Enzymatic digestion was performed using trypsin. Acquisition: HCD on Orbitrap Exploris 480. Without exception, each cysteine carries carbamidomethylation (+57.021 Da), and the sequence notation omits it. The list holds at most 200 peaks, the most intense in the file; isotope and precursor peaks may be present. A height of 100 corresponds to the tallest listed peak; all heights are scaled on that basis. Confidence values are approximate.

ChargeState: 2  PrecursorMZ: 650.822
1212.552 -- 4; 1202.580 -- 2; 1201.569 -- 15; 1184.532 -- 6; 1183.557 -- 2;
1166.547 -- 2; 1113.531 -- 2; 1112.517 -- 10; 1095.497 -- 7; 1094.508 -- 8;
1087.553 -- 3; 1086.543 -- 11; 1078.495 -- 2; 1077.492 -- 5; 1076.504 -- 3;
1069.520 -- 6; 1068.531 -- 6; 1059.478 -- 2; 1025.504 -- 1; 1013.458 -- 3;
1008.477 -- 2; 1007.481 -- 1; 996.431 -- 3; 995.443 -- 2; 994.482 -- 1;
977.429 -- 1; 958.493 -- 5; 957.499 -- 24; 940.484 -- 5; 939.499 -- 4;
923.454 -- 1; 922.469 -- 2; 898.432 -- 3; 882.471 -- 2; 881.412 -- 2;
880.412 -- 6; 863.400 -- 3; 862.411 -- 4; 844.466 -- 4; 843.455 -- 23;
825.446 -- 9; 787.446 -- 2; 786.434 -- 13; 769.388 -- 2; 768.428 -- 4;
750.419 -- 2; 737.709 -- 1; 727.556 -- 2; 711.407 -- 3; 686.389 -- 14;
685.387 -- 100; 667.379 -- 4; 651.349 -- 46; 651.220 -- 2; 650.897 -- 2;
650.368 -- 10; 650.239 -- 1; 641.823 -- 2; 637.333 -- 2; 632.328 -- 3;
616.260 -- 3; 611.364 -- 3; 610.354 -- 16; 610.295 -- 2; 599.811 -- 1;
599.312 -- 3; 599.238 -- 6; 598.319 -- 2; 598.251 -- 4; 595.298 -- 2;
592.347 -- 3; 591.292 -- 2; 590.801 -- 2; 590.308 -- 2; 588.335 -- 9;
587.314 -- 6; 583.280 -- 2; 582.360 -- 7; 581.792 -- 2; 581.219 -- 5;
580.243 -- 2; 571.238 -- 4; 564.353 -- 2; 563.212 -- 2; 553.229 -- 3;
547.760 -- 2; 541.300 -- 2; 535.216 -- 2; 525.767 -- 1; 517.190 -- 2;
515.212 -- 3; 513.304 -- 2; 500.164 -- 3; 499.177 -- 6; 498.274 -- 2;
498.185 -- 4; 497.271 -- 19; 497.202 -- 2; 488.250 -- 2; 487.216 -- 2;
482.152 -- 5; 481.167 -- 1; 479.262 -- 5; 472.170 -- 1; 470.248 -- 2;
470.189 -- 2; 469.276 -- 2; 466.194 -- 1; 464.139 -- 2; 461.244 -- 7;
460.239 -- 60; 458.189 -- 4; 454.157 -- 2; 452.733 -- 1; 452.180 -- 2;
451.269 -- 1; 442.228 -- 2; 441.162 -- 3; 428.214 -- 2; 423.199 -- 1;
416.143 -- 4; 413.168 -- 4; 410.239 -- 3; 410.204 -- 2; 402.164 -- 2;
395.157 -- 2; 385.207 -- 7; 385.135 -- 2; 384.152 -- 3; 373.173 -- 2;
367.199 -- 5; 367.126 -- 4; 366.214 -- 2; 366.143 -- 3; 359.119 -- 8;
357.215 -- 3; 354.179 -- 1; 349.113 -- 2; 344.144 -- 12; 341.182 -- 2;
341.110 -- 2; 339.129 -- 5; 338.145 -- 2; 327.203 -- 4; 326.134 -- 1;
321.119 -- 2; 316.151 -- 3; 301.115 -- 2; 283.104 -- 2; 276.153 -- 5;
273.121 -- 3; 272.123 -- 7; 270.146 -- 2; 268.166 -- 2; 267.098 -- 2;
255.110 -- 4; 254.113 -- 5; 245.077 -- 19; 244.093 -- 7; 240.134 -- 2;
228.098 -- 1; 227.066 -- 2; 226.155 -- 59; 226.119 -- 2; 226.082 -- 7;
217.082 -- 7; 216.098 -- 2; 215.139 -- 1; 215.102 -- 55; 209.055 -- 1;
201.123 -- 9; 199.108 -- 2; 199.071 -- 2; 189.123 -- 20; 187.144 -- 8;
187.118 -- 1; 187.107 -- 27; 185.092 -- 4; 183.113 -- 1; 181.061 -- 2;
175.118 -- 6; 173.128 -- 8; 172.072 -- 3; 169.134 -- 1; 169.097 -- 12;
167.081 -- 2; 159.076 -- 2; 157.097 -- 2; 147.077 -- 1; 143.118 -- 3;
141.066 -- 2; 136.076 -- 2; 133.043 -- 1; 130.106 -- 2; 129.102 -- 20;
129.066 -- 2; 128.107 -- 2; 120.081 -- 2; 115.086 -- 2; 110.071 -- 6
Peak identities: 141.066 int. GT-H2O, 157.097 int. PS-CO, 159.076 int. GT, 167.081 int. PS-H2O, 172.072 int. NG, 173.128 int. SL-CO, 183.113 int. SL-H2O, 185.092 int. PS, 187.107 a(2)+, 189.123 y(2)+, 199.108 int. TP, 201.123 int. SL, 215.102 b(2)+, 216.098 int. EN-CO, 217.082 int. DE-CO, 226.082 int. EN-H2O, 226.155 int. PK, 227.066 int. DE-H2O, 244.093 int. EN, 245.077 int. DE, 254.113 int. PSS-H2O, 255.110 int. NGT-H2O, 272.123 int. PSS, 273.121 int. NGT, 276.153 y(3)+, 283.104 int. ENG-H2O, 301.115 int. ENG, 316.151 a(3)+, 326.134 b(3)-H2O+, 327.203 int. TPK, 341.110 int. DEN-H2O, 344.144 b(3)+, 359.119 int. DEN, 385.207 y(8)-NH3++, 402.164 int. ENGT, 410.239 int. PKPS, 416.143 int. DENG, 441.162 b(4)-NH3+, 442.228 y(5)-H2O+, 458.189 b(4)+, 460.239 y(5)+, 461.244 y(5)+ 13C, 470.248 y(10)-H2O++, 487.216 a(5)+, 497.202 b(5)-H2O+, 497.271 int. PKPSS, 498.185 b(5)-NH3+, 498.274 int. PKPSS 13C, 515.212 b(5)+, 547.760 b(11)-H2O++, 588.335 y(6)+, 598.251 b(6)-H2O+, 610.354 int. PKPSSL, 616.260 b(6)+, 641.823 p-H2O++, 667.379 y(7)-H2O+, 685.387 y(7)+, 686.389 y(7)+ 13C, 768.428 y(8)-H2O+, 786.434 y(8)+, 825.446 y(9)-H2O+, 843.455 y(9)+, 957.499 y(10)+, 1007.481 b(10)-H2O+, 1068.531 y(11)-H2O+, 1069.520 y(11)-NH3+, 1086.543 y(11)+, 1087.553 y(11)+ 13C, 1094.508 b(11)-H2O+, 1095.497 b(11)-NH3+, 1112.517 b(11)+, 1183.557 y(12)-H2O+, 1184.532 y(12)-NH3+, 1201.569 y(12)+, 1202.580 y(12)+ 13C
Candidate: VDENGTPKPSSLG
Certainty: 0.99
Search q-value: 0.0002
Organism: Glycine max
Precursor neutral mass: 1299.629 Da
Specificity: one end was not made by the enzyme
Order not shown by the fragments: P9-S10, L12-G13